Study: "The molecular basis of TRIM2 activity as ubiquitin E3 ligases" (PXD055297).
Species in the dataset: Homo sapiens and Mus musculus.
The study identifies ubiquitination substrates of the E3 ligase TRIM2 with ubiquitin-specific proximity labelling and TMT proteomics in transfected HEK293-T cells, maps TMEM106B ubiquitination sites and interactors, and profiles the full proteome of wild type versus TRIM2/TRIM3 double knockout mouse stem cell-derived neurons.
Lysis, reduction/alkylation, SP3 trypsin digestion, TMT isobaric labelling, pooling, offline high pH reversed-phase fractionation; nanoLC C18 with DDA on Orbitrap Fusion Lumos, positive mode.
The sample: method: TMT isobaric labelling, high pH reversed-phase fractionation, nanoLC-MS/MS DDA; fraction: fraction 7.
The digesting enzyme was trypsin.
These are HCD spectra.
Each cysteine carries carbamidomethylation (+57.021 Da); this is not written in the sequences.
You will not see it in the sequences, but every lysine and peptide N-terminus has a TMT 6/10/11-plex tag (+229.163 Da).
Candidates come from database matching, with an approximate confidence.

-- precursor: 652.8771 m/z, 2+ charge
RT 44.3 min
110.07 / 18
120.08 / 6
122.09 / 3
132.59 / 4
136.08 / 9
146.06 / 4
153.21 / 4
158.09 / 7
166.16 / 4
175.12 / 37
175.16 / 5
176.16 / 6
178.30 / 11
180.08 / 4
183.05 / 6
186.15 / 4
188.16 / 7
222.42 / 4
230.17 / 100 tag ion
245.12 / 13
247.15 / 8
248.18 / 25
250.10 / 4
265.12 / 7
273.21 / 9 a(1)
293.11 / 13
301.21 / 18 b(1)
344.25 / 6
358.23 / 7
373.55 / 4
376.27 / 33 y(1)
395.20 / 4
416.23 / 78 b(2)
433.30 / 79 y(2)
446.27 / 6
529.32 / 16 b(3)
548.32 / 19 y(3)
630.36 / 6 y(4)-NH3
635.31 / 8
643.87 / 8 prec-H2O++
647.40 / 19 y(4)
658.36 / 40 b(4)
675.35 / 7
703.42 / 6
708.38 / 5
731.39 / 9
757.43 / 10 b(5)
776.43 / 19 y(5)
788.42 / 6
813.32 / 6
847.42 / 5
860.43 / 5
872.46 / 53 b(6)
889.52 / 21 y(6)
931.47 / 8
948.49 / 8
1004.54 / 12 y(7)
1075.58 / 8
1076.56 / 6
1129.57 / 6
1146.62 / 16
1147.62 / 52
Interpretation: ADIEVDGK
Certainty: 0.99
Alternative assignments: -
Monoisotopic mass: 1303.7389 Da
Mass error: +0.6 ppm
Intensity explained: 57%
Backbone bonds with an ion: 7 of 7
Precursor neutral mass: 1303.740 Da
Residues whose order the peaks leave open: none